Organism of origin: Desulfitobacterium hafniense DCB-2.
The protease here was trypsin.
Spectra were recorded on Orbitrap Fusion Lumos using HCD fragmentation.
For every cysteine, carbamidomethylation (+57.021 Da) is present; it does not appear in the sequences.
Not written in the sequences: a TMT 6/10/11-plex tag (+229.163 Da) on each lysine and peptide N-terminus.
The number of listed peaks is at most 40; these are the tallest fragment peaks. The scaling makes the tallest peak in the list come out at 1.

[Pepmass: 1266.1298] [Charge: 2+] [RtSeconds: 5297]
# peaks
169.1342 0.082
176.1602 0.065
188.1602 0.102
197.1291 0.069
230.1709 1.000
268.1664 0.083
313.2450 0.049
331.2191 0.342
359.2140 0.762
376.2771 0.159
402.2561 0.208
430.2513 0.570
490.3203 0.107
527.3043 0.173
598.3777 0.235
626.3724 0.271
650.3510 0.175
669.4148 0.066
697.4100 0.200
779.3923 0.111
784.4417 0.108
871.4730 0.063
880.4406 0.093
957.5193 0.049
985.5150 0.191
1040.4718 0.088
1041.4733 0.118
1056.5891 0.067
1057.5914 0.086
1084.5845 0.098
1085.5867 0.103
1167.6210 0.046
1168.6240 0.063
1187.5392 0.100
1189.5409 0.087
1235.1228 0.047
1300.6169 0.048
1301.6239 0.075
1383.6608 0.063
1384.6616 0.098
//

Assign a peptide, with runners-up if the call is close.
EAPVASSNVM(ox)LFCTECNK
Reliability: 99%

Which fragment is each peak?
y1 376.2771, y2 490.3203, y3 650.3510, y4 779.3923, y5 880.4406, y6 1040.4718, y7 1187.5392, y8 1300.6169, b1 359.2140, b2 430.2513, b3 527.3043, b4 626.3724, b5 697.4100, b6 784.4417, b7 871.4730, b8 985.5150, b9 1084.5845, y9-CH4SO 1383.6608, b10-CH4SO 1167.6210, a1 331.2191, a2 402.2561, a4 598.3777, a5 669.4148, a8 957.5193, a9 1056.5891, PV-CO internal 169.1342, PV internal 197.1291, APV internal 268.1664, intact tag 230.1709, a9 iso1 1057.5914, b9 iso1 1085.5867, b10-CH4SO iso1 1168.6240, y8 iso1 1301.6239, y9-CH4SO iso1 1384.6616

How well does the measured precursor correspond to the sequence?
The error is +7.1 ppm relative to the theoretical m/z of 1266.1209.

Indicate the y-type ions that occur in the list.
y1, y2, y3, y4, y5, y6, y7 and y8.

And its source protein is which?
Large ribosomal subunit protein uL24 (rplX, B8G1X7), residues 67 to 84.